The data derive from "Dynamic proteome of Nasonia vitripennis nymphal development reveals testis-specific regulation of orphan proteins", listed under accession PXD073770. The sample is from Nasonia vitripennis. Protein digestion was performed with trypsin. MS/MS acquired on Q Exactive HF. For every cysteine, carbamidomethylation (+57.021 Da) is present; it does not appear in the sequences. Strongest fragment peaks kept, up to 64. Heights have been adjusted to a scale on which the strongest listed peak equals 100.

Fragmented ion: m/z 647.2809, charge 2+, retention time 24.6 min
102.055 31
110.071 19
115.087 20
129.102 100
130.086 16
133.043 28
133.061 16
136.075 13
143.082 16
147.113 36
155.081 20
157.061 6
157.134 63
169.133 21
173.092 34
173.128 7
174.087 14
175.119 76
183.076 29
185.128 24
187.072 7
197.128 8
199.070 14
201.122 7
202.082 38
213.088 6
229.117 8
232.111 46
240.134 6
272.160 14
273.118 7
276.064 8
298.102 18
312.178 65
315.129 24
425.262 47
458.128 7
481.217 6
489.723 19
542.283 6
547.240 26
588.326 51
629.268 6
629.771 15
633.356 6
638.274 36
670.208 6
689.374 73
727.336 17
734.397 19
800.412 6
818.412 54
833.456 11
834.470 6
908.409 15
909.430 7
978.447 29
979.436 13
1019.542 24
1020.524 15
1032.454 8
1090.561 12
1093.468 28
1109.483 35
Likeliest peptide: EADCETYLHR
Conf.: firm
Formula: C53H80N16O20S
Bond coverage: 8 of 9
Protein match: RNA helicase (A0A7M7QBS9)
Order not shown by the fragments: E1-A2
Peak identities: 102.055 is a(1), 110.071 is imm. H, 133.043 is imm. C(cam), 136.075 is imm. Y, 173.092 is a(2), 175.119 is y(1), 183.076 is b(2)-H2O, 187.072 is internal AD, 276.064 is internal DC, 298.102 is b(3)-H2O, 312.178 is y(2), 425.262 is y(3), 458.128 is b(4)-H2O, 481.217 is y(7)-NH3++, 489.723 is y(7)++, 547.240 is y(8)++, 588.326 is y(4), 638.274 is parent-H2O++, 689.374 is y(5), 800.412 is y(6)-H2O, 818.412 is y(6), 978.447 is y(7), 1093.468 is y(8)